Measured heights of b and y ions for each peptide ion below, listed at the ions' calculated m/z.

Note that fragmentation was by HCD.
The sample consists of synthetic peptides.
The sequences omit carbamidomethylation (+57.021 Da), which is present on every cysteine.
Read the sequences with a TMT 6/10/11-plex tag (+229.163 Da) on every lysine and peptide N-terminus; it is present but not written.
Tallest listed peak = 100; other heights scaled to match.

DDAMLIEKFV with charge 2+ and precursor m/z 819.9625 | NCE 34
345.197 34 b1
460.224 100 b2
531.261 35 b3
622.413 39 y3
662.302 55 b4
687.889 84 b8++
751.455 40 y4
761.423 54 b9++
775.386 69 b5
864.539 27 y5
888.470 38 b6
977.623 21 y6
1017.512 32 b7
1108.664 12 y7
1179.701 30 y8
1294.728 9 y9

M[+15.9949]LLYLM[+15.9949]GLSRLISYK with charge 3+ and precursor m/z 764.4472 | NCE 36
376.276 55 y1
377.206 27 b1
490.290 18 b2
504.824 27 y6++
603.374 27 b3
626.371 100 y3
633.393 36 y9++
739.455 64 y4
763.452 9 y11++
766.437 27 b4
844.984 18 y12++
852.539 55 y5
879.521 18 b5
901.526 9 y13++
958.068 18 y14++

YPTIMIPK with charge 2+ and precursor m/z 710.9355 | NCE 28
376.276 3 y1
393.234 100 b1
473.328 78 y2
490.286 3 b2
514.822 6 y7++
586.413 11 y3
591.334 5 b3
704.418 11 b4
717.453 15 y4
830.537 3 y5
835.459 12 b5
931.585 2 y6
948.543 23 b6
1028.638 47 y7

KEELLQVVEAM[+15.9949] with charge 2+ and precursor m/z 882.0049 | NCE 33
166.053 15 y1
237.090 17 y2
366.133 2 y3
465.201 3 y4
536.344 15 b5++
587.428 2 b1
600.374 100 b6++
649.908 80 b7++
699.442 38 b8++
716.471 2 b2
763.963 38 b9++
799.482 10 b10++
845.513 3 b3
958.597 5 b4
1071.681 7 b5
1199.740 11 b6
1298.808 7 b7
1397.877 4 b8
1526.919 2 b9